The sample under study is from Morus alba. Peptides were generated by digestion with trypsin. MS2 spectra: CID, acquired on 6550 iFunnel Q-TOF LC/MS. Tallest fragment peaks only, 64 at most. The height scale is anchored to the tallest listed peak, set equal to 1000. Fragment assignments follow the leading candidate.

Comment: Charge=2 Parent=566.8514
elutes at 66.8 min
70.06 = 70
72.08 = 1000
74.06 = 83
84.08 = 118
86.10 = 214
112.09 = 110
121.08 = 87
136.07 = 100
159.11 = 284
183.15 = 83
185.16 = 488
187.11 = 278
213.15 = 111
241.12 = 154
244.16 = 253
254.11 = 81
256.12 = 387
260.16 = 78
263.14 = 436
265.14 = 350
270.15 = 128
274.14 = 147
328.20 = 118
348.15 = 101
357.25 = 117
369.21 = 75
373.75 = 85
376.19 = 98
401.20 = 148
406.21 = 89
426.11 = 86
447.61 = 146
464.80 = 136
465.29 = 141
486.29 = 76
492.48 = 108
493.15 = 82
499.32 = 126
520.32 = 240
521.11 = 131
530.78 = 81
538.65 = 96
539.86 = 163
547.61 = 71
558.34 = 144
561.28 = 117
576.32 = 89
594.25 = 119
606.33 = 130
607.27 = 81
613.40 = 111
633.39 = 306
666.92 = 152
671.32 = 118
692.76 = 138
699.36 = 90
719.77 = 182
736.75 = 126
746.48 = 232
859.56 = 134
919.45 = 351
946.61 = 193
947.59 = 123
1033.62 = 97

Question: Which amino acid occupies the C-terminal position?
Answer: Lysine, written K.

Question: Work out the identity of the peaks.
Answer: 70.06: P immonium | 72.08: V immonium | 86.10: L/I immonium | 136.07: Y immonium | 159.11: a2 | 187.11: b2 | 256.12: b3-H2O | 274.14: b3 | 357.25: y3 | 369.21: b4-H2O | 373.75: y6(2+) | 464.80: y8-H2O(2+) | 465.29: y8-NH3(2+) | 520.32: y4 | 558.34: parent-NH3(2+) | 613.40: b6 | 633.39: y5 | 746.48: y6 | 859.56: y7 | 946.61: y8 | 1033.62: y9

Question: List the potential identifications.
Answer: VSSILIYPIK
Estimated probability: 0.99